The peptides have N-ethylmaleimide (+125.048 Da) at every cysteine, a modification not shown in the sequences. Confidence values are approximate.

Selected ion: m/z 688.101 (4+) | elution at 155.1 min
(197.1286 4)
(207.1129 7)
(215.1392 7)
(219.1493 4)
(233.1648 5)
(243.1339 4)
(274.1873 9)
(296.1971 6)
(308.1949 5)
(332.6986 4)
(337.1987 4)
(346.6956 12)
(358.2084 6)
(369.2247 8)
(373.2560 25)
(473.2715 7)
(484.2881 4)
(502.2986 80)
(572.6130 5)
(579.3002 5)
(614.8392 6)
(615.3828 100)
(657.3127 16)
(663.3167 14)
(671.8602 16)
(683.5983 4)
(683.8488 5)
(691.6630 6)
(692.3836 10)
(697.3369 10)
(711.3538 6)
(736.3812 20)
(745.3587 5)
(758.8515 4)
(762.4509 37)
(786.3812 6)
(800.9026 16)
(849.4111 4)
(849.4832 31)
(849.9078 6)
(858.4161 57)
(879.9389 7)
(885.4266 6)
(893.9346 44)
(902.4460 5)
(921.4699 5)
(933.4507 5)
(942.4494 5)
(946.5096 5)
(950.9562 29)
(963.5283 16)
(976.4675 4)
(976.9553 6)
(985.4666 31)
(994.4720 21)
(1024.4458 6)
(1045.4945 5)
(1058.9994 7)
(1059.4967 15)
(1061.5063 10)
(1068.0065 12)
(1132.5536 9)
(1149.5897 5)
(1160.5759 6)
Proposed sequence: KAHNGALPRPWNEEDANSFLEVVR (99%)
Modifications: none; Chemical formula: C121H185N37O37; Calculated mass: 2748.3732 Da; Explained intensity: 80%; Bonds covered: 16 of 23; Taxon: Drosophila melanogaster; Neutral mass: 2748.375 Da; Residues the ladder does not order: K1-H3, N4-A6, P8-R9, P10-W11, V23-R24
Fragment assignments:
(197.1286 4) none
(207.1129 7) none
(215.1392 7) none
(219.1493 4) none
(233.1648 5) none
(243.1339 4) int(LE)
(274.1873 9) y2
(296.1971 6) none
(308.1949 5) y5++
(332.6986 4) none
(337.1987 4) b3
(346.6956 12) b7++
(358.2084 6) none
(369.2247 8) none
(373.2560 25) y3
(473.2715 7) b9++
(484.2881 4) y4-H2O
(502.2986 80) y4
(572.6130 5) b15+++
(579.3002 5) b6
(614.8392 6) b11++
(615.3828 100) y5
(657.3127 16) none
(663.3167 14) b18+++
(671.8602 16) b12++
(683.5983 4) precursor-H2O++++
(683.8488 5) precursor-NH3++++
(691.6630 6) none
(692.3836 10) b7
(697.3369 10) none
(711.3538 6) none
(736.3812 20) b13++
(745.3587 5) none
(758.8515 4) none
(762.4509 37) y6
(786.3812 6) none
(800.9026 16) b14++
(849.4111 4) b15-H2O++
(849.4832 31) y7
(849.9078 6) b15-NH3++
(858.4161 57) b15++
(879.9389 7) none
(885.4266 6) b16-NH3++
(893.9346 44) b16++
(902.4460 5) none
(921.4699 5) none
(933.4507 5) none
(942.4494 5) b17-NH3++
(946.5096 5) none
(950.9562 29) b17++
(963.5283 16) y8
(976.4675 4) none
(976.9553 6) none
(985.4666 31) b18-H2O++
(994.4720 21) b18++
(1024.4458 6) none
(1045.4945 5) none
(1058.9994 7) b19-H2O++
(1059.4967 15) b19-NH3++
(1061.5063 10) none
(1068.0065 12) b19++
(1132.5536 9) y10-NH3
(1149.5897 5) y10
(1160.5759 6) none
Apparently also in the isolation window: ITVFQSCLPNK/2 at m/z 687.86, with b2 215.1392, y3 358.2084, y6 786.3812, y8 1061.5063, y9 1160.5759

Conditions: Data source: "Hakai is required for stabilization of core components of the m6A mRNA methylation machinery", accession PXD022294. The biological material was derived from Drosophila melanogaster. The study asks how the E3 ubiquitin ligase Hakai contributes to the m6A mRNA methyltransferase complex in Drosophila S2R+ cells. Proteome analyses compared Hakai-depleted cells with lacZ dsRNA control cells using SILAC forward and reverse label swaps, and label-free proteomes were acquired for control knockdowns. Conditions of this sample: strain: S2R+; material: cells; genotype: control knockdown (lacZ dsRNA). Digestion of the proteins employed trypsin. Acquisition details: instrument Q Exactive Plus, fragmentation HCD.